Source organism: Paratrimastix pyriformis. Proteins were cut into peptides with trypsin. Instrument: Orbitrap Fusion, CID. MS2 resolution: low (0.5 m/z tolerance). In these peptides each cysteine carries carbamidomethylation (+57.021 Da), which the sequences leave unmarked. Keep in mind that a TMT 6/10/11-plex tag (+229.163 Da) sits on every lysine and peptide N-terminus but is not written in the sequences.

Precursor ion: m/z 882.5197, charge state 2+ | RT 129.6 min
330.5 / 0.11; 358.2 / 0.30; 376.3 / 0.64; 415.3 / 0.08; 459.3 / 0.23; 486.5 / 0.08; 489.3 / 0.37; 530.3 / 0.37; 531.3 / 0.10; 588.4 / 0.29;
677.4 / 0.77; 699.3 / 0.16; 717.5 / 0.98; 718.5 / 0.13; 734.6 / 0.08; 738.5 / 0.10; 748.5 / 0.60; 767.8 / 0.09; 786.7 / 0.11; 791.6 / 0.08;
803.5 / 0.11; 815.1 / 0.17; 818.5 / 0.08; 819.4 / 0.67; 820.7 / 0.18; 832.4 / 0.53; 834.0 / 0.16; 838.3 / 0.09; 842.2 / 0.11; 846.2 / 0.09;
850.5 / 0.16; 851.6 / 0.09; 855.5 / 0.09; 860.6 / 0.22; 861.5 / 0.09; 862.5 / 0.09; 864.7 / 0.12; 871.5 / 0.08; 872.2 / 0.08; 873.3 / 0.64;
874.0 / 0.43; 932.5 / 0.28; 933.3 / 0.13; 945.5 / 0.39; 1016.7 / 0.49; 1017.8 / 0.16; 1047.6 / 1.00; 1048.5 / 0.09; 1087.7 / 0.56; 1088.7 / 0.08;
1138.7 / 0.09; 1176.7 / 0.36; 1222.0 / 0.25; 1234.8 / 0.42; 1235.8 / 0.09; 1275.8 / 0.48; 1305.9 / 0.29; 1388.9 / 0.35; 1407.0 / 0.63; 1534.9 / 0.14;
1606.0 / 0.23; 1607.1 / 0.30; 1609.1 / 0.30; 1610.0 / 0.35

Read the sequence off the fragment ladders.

Precursor: m/z 882.5197; charge: 2+; neutral mass: 1763.025 Da.

y series, read from the C-terminus, beginning at water plus a proton (19.018):
y1 376.3: +357.3 = K(+229.16)
y2 489.3: +113.0 = L/I
y3 588.4: +99.1 = V
y4 717.5: +129.1 = E
y5 832.4: +114.9 = D
y6 945.5: +113.1 = L/I
y7 1016.7: +71.2 = A
y8 1087.7: +71.0 = A
y9 1234.8: +147.1 = F
y10 1305.9: +71.1 = A
y11 1407.0: +101.1 = T
MH+ minus the last y ion: 357.0 = Q with the terminal +229.16

b ladder, starting at 1.007 for a proton, read from the N-terminus:
b1 358.2: +357.2 = Q with the terminal +229.16
b2 459.3: +101.1 = T
b3 530.3: +71.0 = A
b4 677.4: +147.1 = F
b5 748.5: +71.1 = A
b6 819.4: +70.9 = A
b7 932.5: +113.1 = L/I
b8 1047.6: +115.1 = D
b9 1176.7: +129.1 = E
b10 1275.8: +99.1 = V
b11 1388.9: +113.1 = L/I
From the last b ion to the whole peptide (MH+, less water): 357.1 = K(+229.16)

This spectrum was matched to QTAFAALDEVIK, which has a computed mass of 1763.023 Da. The masses do not tell L from I, so that choice is not read from the ladders.

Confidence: near certain
Assignments: y1 = 376.3, y2 = 489.3, y3 = 588.4, y4 = 717.5, y5 = 832.4, y6 = 945.5, y7 = 1016.7, y8 = 1087.7, y9 = 1234.8, y10 = 1305.9, y11 = 1407.0, b1 = 358.2, b2 = 459.3, b3 = 530.3, b4 = 677.4, b5 = 748.5, b6 = 819.4, b7 = 932.5, b8 = 1047.6, b9 = 1176.7, b10 = 1275.8, b11 = 1388.9, p-H2O++ = 873.3, b3 M+1 = 531.3, y4 M+1 = 718.5, y7 M+1 = 1017.8, b8 M+1 = 1048.5, y8 M+1 = 1088.7, y9 M+1 = 1235.8